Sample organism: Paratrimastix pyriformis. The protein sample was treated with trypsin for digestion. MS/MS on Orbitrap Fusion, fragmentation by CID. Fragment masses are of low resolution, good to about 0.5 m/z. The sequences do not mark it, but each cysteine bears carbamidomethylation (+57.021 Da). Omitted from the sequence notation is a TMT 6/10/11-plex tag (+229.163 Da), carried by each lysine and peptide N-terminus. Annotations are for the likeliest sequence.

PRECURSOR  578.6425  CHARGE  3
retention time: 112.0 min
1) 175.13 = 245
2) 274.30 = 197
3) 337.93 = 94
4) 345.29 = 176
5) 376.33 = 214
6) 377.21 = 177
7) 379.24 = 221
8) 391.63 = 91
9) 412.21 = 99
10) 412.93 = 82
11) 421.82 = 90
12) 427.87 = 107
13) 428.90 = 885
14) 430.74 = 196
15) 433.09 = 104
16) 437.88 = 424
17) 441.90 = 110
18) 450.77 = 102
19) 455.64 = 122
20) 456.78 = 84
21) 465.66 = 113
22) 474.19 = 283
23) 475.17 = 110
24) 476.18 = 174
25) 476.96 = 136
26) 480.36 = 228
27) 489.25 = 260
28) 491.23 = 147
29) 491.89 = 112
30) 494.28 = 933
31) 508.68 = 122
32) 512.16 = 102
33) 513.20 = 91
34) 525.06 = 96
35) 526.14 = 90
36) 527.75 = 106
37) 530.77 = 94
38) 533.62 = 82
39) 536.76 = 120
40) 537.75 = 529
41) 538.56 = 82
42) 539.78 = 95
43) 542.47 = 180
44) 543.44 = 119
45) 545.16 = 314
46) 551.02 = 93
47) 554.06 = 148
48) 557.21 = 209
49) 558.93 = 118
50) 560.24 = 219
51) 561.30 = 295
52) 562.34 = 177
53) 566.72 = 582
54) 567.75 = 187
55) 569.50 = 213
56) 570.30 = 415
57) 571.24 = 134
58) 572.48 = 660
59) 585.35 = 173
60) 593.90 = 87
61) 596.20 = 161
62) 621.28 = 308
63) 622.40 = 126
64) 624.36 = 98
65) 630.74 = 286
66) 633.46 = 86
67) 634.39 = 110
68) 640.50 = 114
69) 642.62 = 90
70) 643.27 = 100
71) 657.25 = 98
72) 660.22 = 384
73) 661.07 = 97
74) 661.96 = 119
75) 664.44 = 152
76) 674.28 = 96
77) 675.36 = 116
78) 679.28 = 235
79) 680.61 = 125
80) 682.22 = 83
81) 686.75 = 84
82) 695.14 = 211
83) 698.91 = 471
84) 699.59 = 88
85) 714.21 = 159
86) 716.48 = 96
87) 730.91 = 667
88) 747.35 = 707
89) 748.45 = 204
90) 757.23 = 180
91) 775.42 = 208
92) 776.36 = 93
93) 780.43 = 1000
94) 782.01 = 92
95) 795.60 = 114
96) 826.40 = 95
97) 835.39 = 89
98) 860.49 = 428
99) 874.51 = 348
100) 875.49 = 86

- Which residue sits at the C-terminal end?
  Arginine, R.

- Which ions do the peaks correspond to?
  175.13 y(1) +R, 274.30 y(2) +V, 345.29 y(3) +A, 545.16 y(5) +AE, 660.22 y(6) +D, 747.35 y(7) +S, 860.49 y(8) +L, 430.74 y(8)(2+), 480.36 y(9)(2+) +V, 530.77 y(10)(2+) +T, 674.28 b(4), 775.42 b(5) +T, 874.51 b(6) +V, 494.28 b(7)(2+) +L, 537.75 b(8)(2+) +S, 730.91 b(12)(2+), 780.43 b(13)(2+) +V, 474.19 y(4) or b(2), 630.74 y(12)(2+) or b(10)(2+), 661.07 y(6) iso1, 748.45 y(7) iso1, 776.36 b(5) iso1, 875.49 b(6) iso1

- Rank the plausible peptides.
  EDVTTVLSDAEAVR - very high

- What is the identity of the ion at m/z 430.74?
  m/z 430.74, ion y(8)(2+), the last 8 residues (LSDAEAVR), charge 2+.

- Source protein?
  Transcription factor IIIC-gamma subunit (PAPYR_5719, A0ABQ8ULD2), residues 883 to 896.

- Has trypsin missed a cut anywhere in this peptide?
  The peptide contains none.